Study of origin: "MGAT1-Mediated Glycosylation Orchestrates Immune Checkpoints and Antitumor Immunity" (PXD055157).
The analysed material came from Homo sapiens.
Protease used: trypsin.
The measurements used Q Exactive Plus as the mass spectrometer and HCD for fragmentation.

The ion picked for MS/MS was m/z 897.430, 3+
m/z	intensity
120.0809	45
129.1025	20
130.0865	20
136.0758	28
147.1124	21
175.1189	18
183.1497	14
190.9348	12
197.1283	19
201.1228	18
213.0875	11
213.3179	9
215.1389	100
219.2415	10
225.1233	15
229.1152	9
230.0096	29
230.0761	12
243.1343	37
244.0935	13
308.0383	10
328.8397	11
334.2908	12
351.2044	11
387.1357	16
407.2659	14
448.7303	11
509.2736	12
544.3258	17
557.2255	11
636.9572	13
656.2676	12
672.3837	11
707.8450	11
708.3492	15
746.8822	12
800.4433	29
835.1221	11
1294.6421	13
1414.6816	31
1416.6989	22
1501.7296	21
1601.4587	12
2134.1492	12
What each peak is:
- 215.1389: a2
- 120.0809: immonium F
- 243.1343: b2
- 1414.6816: y12
- 800.4433: y7
- 147.1124: y1
- 130.0865: y1-NH3
- 129.1025: y1-H2O
- 201.1228: internal LS
- 544.3258: y4
- 387.1357: internal PEC(cam)
- 708.3492: y12^2+ isotope
- 225.1233: b2-H2O
- 407.2659: y3
- 244.0935: internal NE
- 230.0761: internal DN
- 707.8450: y12^2+
- 672.3837: y5
Matches:
1. ELLGSFADNELSPEC(cam)LDGAQHFLK (90%)
PTMs: carbamidomethylation on C15
Elemental formula: C118H180N30O40S
Intensity explained: 55%
Bonds covered: 7 of 23
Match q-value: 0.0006
Organism: Homo sapiens
Cleavage: one end was not made by the enzyme